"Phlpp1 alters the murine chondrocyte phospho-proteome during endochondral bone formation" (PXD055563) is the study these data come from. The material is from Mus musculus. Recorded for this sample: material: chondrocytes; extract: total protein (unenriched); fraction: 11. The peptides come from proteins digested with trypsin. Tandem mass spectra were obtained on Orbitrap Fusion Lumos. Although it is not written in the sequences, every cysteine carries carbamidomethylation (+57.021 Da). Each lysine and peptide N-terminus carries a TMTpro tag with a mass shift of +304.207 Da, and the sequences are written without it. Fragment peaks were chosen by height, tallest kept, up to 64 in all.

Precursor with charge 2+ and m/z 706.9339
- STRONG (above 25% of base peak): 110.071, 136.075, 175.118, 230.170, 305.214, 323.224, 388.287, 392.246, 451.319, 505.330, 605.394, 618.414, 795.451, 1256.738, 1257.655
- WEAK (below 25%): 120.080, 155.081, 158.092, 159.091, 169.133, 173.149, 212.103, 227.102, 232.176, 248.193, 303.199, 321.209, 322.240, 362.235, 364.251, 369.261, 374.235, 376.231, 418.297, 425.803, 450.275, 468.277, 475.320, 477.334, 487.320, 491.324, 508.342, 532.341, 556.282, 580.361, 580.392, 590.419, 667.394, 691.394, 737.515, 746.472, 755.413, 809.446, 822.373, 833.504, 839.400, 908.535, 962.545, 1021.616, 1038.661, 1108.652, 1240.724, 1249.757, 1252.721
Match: SLLSQEK
Confidence: 50%
Close rivals: SLLQSEK (prob. 10%); other (prob. 40%)
Precursor neutral mass: 1411.853 Da
Fragment assignments (first sequence): {"305.214": "whole tag", "364.251": "a1+", "392.246": "b1+", "451.319": "y1+", "477.334": "a2+", "487.320": "b2-H2O+", "505.330": "b2+", "580.361": "y2+", "590.419": "a3+", "618.414": "b3+", "691.394": "y3-NH3+", "795.451": "y4+", "833.504": "b5+", "908.535": "y5+", "962.545": "b6+", "1021.616": "y6+"}